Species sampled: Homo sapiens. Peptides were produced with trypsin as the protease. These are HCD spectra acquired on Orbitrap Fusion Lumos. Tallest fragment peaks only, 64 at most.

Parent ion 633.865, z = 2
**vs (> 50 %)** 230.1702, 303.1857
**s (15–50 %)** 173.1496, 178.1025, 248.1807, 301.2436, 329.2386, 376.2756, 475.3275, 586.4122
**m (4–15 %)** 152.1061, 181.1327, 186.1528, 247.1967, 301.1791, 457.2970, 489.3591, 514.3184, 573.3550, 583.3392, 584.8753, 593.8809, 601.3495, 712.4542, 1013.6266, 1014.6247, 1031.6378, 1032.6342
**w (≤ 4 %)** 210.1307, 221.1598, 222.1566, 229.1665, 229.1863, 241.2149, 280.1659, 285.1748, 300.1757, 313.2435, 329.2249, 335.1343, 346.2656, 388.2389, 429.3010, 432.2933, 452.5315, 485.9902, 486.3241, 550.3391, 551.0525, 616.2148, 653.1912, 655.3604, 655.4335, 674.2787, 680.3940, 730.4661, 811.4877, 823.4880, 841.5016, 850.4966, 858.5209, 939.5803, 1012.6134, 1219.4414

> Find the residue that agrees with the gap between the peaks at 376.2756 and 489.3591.
The peaks are 113.0835 apart, matching leucine or isoleucine (L/I) with residue mass 113.0841.

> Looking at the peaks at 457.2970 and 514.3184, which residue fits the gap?
The separation is 57.0214, consistent with glycine (G) at residue mass 57.0215.

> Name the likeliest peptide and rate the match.
(+229.16)-VQGS(+79.97)PLK(+229.16) (confidence 99%)

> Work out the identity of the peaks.
376.2756 (y1), 489.3591 (y2), 586.4122 (y3), 329.2386 (b1), 457.2970 (b2), 514.3184 (b3), 655.4335 (y4-H3PO4), 712.4542 (y5-H3PO4), 583.3392 (b4-H3PO4), 680.3940 (b5-H3PO4), 301.2436 (a1), 429.3010 (a2), 486.3241 (a3), 584.8753 (precursor-H3PO4++), 230.1702 (whole tag)

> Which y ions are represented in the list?
y1, y2 and y3.

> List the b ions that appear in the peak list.
b1, b2 and b3.

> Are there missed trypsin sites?
The peptide contains none.

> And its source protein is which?
A-kinase anchor protein 12 (AKAP12, Q02952), residues 511 to 517.